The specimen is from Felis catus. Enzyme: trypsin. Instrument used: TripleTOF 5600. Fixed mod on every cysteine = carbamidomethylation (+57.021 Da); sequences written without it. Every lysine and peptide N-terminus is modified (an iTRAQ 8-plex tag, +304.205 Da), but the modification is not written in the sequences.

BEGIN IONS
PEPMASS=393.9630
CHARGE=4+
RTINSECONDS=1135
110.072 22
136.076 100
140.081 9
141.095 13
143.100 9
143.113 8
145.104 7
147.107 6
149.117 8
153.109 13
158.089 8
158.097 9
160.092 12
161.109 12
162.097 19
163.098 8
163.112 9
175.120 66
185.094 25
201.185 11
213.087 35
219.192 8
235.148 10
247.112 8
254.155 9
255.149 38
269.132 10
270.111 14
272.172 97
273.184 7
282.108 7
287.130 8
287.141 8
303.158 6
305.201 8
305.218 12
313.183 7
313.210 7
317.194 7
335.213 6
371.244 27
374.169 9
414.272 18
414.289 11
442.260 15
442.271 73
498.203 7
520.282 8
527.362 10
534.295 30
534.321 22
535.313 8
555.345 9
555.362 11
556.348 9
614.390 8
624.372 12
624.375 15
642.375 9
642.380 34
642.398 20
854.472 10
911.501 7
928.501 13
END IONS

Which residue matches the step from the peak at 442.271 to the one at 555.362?
The gap equals 113.091 and corresponds to leucine or isoleucine (L/I), which has a residue mass of 113.084.

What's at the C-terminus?
Arginine, written R.

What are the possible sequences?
{"HLSPDGQYVPR": "secure, 99%"}

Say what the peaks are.
m/z 110.072: H immonium
m/z 136.076: Y immonium
m/z 175.120: y1
m/z 185.094: int. SP
m/z 213.087: int. PD
m/z 255.149: y2-NH3
m/z 270.111: int. PDG
m/z 272.172: y2
m/z 371.244: y3
m/z 414.272: a1
m/z 442.271: b1
m/z 520.282: b7++
m/z 527.362: a2
m/z 534.295: y4
m/z 555.362: b2
m/z 614.390: a3
m/z 624.375: b3-H2O
m/z 642.380: b3
m/z 854.472: b5
m/z 911.501: b6

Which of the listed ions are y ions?
y1, y2, y3 and y4.

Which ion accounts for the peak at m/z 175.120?
The peak at m/z 175.120 is y1: the last residue (R), charge 1+.

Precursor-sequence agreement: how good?
m/z (calc) = 393.9664; error = -8.5 ppm.